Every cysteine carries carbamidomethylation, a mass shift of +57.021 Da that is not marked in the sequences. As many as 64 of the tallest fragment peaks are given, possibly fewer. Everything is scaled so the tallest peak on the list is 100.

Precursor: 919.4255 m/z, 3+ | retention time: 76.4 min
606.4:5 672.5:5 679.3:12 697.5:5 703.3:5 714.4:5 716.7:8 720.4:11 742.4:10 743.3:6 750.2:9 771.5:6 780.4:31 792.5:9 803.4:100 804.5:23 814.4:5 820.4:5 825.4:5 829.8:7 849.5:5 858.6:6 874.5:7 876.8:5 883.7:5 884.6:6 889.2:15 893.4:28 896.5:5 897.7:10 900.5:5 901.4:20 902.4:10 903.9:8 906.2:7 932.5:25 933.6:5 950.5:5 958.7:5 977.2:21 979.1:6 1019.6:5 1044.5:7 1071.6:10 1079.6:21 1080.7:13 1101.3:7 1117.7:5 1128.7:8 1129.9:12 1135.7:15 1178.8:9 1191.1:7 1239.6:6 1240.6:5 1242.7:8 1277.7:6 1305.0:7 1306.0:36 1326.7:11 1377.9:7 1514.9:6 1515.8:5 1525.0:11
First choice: AYHEQ[+0.9840]LSVAEITSSCFEPNSQMVK
Est. probability: 60%
Close rivals: AYHEQLSVAEITSSCFEPNSQMVK selected as M+1, 15%
The 1 Da shift has two readings: isotope or deamidation.
Observed mass: 2755.255 Da
Peak annotations (top candidate):
mz,ion
672.5,b12(2+)
803.4,y7
804.5,y7 iso1
814.4,y14(2+)
901.4,a8
932.5,y8
933.6,y8 iso1
1079.6,y9
1080.7,y9 iso1
1128.7,y20(2+)
1239.6,y10
1240.6,y10 iso1
1242.7,b11
1306.0,b23(2+)
1326.7,y11
1514.9,y13
1515.8,y13 iso1

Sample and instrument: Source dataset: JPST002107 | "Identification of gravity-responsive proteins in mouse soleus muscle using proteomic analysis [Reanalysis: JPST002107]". The sample under study is from Mus musculus. Protein cleavage by trypsin. The spectra come from LTQ Orbitrap Elite, and fragmentation was by CID. Fragment tolerance: 0.5 m/z.